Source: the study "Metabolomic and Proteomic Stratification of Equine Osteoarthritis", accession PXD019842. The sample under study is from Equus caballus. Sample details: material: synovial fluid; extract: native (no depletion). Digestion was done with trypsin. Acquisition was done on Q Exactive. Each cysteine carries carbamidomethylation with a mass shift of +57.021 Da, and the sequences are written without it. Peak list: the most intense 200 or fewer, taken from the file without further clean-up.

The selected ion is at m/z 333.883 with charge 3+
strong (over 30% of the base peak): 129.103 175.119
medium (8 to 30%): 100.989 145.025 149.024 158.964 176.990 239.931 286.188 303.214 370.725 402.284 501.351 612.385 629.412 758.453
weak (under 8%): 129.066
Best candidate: LKEQVVKR
Reliability: 98%
Molecular formula: C44H82N14O12
Calculated mass: 998.6237 Da
Matched intensity: 45%
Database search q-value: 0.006
Order taken from the database: L1-K2
Peak identities:
m/z 175.119: y1
m/z 286.188: y2-NH3
m/z 303.214: y2
m/z 370.725: y6-H2O++
m/z 402.284: y3
m/z 501.351: y4
m/z 612.385: y5-NH3
m/z 629.412: y5
m/z 758.453: y6